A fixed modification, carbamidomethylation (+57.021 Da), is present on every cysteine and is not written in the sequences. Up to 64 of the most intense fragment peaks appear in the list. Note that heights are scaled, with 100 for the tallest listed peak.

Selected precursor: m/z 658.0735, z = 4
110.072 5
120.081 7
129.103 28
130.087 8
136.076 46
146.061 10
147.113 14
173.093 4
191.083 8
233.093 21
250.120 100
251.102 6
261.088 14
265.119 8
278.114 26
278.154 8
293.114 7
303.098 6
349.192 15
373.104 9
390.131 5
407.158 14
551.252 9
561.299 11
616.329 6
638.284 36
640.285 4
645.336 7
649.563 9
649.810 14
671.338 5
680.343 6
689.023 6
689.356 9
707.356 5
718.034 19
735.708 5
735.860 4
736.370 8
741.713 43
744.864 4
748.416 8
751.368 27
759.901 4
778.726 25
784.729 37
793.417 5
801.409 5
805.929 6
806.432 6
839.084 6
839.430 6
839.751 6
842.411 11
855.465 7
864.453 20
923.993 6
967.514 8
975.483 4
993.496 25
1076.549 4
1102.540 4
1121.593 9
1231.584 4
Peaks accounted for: y1 +K (147.11); y2 +M (278.15); y3 +A (349.19); y5 +SD (551.25); y6 +S (638.28); y7 +L (751.37); y8 +L (864.45); y9 +E (993.50); y10 +K (1121.59); y10^2+ (561.30); y13^2+ +KFV (748.42); y14^2+ +D (805.93); y15^2+ +V (855.47); y16^2+ +H (923.99); y16^3+ (616.33); y17^2+ +S (967.51); y17^3+ (645.34); y18^3+ +M (689.02); y19^2+ +S (1076.55); y19^3+ (718.03); y20^3+ +A (741.71); y21^3+ +E (784.73); y22^3+ +Y (839.08); b2 +NY (278.11); b3 +E (407.16); y1-H2O (129.10); y1-NH3 (130.09); y9-H2O (975.48); b2-NH3 (261.09); b3-NH3 (390.13); a2 (250.12); internal YE-CO (265.12); internal YE (293.11); H immonium (110.07); F immonium (120.08); Y immonium (136.08); y18^3+ 13C (689.36); y14^2+ 13C (806.43)
Proposed sequence: NYEASMSHVDKFVKELLSSDAMK (confidence 99%)
Modifications: none; Molecular formula: C114H181N29O38S2; Calculated mass: 2628.2564 Da; Share of listed intensity explained: 76%; Neutral mass: 2628.265 Da; Order taken from the database: K11-V13, S19-D20

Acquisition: The sample under study is from Homo sapiens. Protein cleavage by trypsin. Fragmented using HCD.